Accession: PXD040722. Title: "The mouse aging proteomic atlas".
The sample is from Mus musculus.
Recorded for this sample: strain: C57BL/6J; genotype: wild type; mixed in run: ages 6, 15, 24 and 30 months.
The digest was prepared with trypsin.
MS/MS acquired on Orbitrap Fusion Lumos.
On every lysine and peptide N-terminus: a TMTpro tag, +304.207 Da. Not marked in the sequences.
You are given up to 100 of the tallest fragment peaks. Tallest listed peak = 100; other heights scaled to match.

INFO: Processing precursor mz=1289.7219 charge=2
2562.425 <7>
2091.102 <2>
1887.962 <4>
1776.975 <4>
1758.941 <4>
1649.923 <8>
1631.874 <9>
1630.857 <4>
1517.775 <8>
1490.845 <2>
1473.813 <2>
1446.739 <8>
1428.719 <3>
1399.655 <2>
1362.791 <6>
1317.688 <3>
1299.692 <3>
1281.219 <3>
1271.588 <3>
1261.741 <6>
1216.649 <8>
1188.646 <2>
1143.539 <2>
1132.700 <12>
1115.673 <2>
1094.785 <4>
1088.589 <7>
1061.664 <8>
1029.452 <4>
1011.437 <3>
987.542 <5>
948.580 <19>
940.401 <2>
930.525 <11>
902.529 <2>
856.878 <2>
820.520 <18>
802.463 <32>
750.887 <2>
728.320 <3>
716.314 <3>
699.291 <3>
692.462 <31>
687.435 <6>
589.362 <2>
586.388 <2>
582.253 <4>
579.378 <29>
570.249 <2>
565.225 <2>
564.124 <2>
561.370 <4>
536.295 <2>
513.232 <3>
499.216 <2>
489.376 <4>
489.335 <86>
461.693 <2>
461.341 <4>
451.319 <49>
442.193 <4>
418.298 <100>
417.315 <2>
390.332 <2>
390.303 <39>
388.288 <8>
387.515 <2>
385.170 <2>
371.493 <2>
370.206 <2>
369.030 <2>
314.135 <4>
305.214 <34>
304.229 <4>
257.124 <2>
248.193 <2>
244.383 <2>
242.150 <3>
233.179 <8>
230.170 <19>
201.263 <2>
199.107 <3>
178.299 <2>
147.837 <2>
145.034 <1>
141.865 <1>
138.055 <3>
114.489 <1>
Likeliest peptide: IAPTDQGTQTEALQQLQK
Conf.: very high
Monoisotopic mass: 2577.4259 Da | Precursor error: +1.3 ppm | Share of listed intensity explained: 78% | Backbone bonds with an ion: 17 of 17 | Protein match: 55 kDa erythrocyte membrane protein (Mpp1, P70290) | Peptide ends: one end was not made by the enzyme
Fragment ions:
| m/z | ion |
|---|---|
| 199.107 | internal PT |
| 242.150 | internal LQ |
| 257.124 | internal QQ |
| 305.214 | cleaved tag |
| 314.135 | internal PTD |
| 370.206 | internal LQQ |
| 385.170 | internal APTD |
| 390.303 | a(1)+ |
| 418.298 | b(1)+ |
| 442.193 | internal PTDQ |
| 451.319 | y(1)+ |
| 461.341 | a(2)+ |
| 489.335 | b(2)+ |
| 499.216 | internal PTDQG |
| 561.370 | y(2)-H2O+ |
| 579.378 | y(2)+ |
| 586.388 | b(3)+ |
| 687.435 | b(4)+ |
| 692.462 | y(3)+ |
| 802.463 | b(5)+ |
| 820.520 | y(4)+ |
| 902.529 | a(6)+ |
| 930.525 | b(6)+ |
| 948.580 | y(5)+ |
| 987.542 | b(7)+ |
| 1061.664 | y(6)+ |
| 1088.589 | b(8)+ |
| 1115.673 | y(7)-NH3+ |
| 1132.700 | y(7)+ |
| 1188.646 | a(9)+ |
| 1216.649 | b(9)+ |
| 1261.741 | y(8)+ |
| 1299.692 | b(10)-H2O+ |
| 1317.688 | b(10)+ |
| 1362.791 | y(9)+ |
| 1428.719 | b(11)-H2O+ |
| 1446.739 | b(11)+ |
| 1473.813 | y(10)-NH3+ |
| 1490.845 | y(10)+ |
| 1517.775 | b(12)+ |
| 1630.857 | b(13)+ |
| 1776.975 | y(13)+ |